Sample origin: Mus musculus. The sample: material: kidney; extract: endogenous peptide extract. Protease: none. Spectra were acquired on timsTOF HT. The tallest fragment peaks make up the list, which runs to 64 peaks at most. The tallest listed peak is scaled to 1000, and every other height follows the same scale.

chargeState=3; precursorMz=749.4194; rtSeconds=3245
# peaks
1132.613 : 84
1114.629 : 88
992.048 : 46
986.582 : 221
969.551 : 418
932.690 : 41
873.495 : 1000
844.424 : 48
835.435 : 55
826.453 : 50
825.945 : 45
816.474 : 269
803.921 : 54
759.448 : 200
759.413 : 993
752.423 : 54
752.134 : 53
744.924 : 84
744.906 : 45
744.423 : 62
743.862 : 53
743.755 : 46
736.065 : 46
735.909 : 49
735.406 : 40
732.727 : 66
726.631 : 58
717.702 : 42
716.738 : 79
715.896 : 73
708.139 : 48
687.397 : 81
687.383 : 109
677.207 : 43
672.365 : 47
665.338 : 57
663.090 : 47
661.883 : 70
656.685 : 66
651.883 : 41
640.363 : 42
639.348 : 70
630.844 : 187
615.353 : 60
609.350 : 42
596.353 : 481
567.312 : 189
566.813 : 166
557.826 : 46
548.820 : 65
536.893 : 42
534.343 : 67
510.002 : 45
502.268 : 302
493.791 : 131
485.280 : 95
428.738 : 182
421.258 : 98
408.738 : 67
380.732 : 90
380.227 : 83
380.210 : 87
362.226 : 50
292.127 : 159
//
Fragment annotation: 292.127: int YQ; 380.210: b6++; 380.227: y6++; 408.738: y7++; 421.258: y3; 428.738: b7++; 485.280: b8++; 493.791: y9++; 502.268: int PLYQ; 534.343: y4; 557.826: y10++; 566.813: b9++; 567.312: b9++ isotope; 596.353: b5; 615.353: int PLYQL; 630.844: b10++; 639.348: y11++; 687.383: b11++; 715.896: b12++; 735.406: b13-H2O++; 735.909: y13-NH3++; 743.755: precursor-NH3+++; 744.423: y13++; 744.924: y13++ isotope; 759.413: b6; 759.448: y6; 816.474: y7; 825.945: y14++; 826.453: y14++ isotope; 873.495: y8; 969.551: b8; 986.582: y9; 1114.629: y10; 1132.613: b9
Suggested sequence: [Acetyl]-ARNVLYPLYQLGGPQLRVF [99%]
Chemical formula: C106H164N28O26 | Theoretical neutral mass: 2245.2372 Da | Mass error: -0.4 ppm | Bonds covered: 11 of 18 | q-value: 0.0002 | Species: Mus musculus